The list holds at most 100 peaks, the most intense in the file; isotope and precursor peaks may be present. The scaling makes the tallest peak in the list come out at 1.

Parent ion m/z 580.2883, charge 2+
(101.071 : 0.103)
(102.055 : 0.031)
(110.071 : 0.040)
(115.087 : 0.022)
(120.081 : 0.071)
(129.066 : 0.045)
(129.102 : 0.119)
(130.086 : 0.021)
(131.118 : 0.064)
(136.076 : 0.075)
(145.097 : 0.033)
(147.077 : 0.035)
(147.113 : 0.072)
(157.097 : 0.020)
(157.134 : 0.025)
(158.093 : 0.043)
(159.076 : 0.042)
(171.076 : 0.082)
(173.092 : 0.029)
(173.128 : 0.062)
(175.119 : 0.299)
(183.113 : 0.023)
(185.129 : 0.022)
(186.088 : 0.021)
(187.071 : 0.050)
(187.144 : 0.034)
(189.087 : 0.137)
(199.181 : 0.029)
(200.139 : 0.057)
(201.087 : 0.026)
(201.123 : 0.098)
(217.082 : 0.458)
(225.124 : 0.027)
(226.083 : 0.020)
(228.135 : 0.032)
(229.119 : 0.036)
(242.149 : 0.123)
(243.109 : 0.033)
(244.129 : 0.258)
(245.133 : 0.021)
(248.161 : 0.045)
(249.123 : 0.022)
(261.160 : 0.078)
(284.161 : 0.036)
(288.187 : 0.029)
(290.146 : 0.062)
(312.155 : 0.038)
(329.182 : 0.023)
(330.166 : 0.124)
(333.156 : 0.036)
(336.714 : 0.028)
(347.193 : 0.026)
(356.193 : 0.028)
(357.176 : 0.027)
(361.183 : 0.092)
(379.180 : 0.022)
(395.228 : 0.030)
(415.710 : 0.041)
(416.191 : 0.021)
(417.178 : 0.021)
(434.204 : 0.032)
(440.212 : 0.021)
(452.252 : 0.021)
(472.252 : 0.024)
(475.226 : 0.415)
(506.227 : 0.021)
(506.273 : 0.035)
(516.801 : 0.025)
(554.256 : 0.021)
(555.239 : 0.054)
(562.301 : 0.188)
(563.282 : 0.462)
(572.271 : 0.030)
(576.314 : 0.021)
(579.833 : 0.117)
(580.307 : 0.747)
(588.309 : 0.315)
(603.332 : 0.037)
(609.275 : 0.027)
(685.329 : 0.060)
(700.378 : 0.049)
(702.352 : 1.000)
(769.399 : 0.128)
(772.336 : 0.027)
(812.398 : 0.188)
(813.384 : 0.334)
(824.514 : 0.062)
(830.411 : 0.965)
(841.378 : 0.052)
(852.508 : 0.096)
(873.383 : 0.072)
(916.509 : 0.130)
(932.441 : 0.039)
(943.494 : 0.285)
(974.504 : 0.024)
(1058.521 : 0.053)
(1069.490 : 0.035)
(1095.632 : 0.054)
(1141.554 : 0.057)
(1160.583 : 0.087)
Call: TDIQNLNADR
P(correct): 99%
Modified residues: none
Chemical formula: C46H78N16O19
Precursor error: -0.7 ppm
Intensity explained: 57%
Cleavages seen: 9 of 9
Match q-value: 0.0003
Annotated peaks:
- y1, 175.12
- y2, 290.15
- y3, 361.18
- y4, 475.23
- y5, 588.31
- y6, 702.35
- y7, 830.41
- y7++, 415.71
- y8, 943.49
- y8++, 472.25
- y9, 1058.52
- b2, 217.08
- b3, 330.17
- b5, 572.27
- y1-NH3, 158.09
- y6-NH3, 685.33
- y7-H2O, 812.40
- y7-NH3, 813.38
- b3-H2O, 312.16
- b4-H2O, 440.21
- b5-H2O, 554.26
- b5-NH3, 555.24
- a2, 189.09
- internal AD-CO, 159.08
- internal NA, 186.09
- internal AD, 187.07
- internal NL-CO, 200.14
- internal DI-CO, 201.12
- internal NL, 228.14
- internal DI, 229.12
- internal IQ, 242.15
- internal QN, 243.11
- internal IQN, 356.19
- internal DIQ, 357.18
- imm Q, 101.07

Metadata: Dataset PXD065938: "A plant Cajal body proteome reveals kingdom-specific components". The sample is from Nicotiana benthamiana. Sample conditions: material: leaf nuclear fractions and isolated Cajal bodies; extract: fluorescence-activated sorted nuclei and particles, crosslink reversed; method: label-free, Orbitrap Exploris 480, top20 HCD; pooled peak list. Cleavage enzyme: trypsin. Multiply charged fragments may be listed at their singly charged m/z, since the data were charge-deconvoluted.